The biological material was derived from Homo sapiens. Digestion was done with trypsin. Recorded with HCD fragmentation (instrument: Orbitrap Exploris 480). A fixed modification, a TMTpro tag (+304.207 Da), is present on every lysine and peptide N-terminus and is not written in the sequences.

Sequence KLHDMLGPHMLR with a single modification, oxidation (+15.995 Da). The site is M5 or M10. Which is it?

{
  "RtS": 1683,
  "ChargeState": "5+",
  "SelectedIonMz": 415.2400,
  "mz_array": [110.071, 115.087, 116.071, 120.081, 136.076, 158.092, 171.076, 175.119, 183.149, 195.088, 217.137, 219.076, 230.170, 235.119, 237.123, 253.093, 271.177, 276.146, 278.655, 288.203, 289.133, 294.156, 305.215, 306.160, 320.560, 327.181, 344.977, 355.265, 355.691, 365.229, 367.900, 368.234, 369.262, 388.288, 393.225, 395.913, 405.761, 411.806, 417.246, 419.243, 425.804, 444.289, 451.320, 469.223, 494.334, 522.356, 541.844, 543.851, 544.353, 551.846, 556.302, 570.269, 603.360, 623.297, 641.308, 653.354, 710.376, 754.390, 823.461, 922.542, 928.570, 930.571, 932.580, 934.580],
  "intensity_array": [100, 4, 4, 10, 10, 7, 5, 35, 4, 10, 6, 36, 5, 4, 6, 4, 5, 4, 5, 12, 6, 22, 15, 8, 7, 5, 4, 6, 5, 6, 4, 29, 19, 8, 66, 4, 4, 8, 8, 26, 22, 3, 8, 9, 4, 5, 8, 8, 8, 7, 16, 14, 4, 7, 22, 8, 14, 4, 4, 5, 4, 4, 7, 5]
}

site: M5 | peptide: KLHDM(ox)LGPHMLR. Localization to M5 is in line with y3 at 419.243, y4 at 556.302 and y6 at 710.376; localization to M10 is not.

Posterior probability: 99%
Peak labels:
- 175.119: y1 +R
- 288.203: y2 +L
- 419.243: y3 +M
- 556.302: y4 +H
- 278.655: y4²⁺
- 653.354: y5 +P
- 327.181: y5²⁺
- 710.376: y6 +G
- 355.691: y6²⁺
- 823.461: y7 +L
- 369.262: b1²⁺ +K
- 425.804: b2²⁺ +L
- 494.334: b3²⁺ +H
- 551.846: b4²⁺ +D
- 368.234: b4³⁺
- 417.246: b5³⁺ +M(ox)
- 158.092: y1-NH3
- 271.177: y2-NH3
- 235.119: internal-PH
- 253.093: internal-HD
- 110.071: H immonium
- 305.215: intact tag